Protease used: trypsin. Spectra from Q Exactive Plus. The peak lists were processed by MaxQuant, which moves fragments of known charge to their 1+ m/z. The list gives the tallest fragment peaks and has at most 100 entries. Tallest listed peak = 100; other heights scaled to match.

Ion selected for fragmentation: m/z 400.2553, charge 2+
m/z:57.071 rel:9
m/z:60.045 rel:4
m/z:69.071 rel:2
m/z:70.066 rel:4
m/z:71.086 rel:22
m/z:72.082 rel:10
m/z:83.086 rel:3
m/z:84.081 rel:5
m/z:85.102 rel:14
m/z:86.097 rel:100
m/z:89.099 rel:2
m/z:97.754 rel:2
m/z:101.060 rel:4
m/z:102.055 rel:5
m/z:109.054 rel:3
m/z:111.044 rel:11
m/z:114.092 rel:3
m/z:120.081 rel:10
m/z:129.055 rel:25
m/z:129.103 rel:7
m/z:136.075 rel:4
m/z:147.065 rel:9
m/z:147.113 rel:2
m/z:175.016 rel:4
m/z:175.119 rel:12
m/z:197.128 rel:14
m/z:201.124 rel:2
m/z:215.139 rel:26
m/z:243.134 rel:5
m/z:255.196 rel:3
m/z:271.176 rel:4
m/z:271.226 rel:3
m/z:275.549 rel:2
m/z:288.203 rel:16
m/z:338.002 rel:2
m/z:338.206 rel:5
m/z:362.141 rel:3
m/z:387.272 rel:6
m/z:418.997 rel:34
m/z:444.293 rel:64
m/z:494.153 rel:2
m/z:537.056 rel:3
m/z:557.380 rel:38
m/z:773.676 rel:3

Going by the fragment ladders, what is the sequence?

A precursor at m/z 400.2553 with charge 2+ means a neutral mass of 798.496 Da.

y ions: C-terminus first, starting mass water plus a proton (19.018):
y1 175.119: +156.101 = R
y2 288.203: +113.084 = L/I
y3 387.272: +99.069 = V
y4 444.293: +57.021 = G
y5 557.380: +113.087 = L/I
Gap between the last y ion and the whole peptide (MH+): 242.12 = a gap consistent with E + L/I, or K + N

What the steps support is <gap 242.12>LGVLR; they leave the rest open. L is written for L/I.

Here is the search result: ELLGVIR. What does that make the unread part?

Gap 242.12 -> EL (242.127)
Peptide mass: 798.496 Da (calculated).

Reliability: 95%
Assigned peaks:
mz,ion
175.119,y1+ +R
288.203,y2+ +I
387.272,y3+ +V
444.293,y4+ +G
557.380,y5+ +L
243.134,b2+ +EL
271.176,y2-NH3+
338.206,b3-H2O+
102.055,a1+
215.139,a2+
72.082,imm V
86.097,imm L/I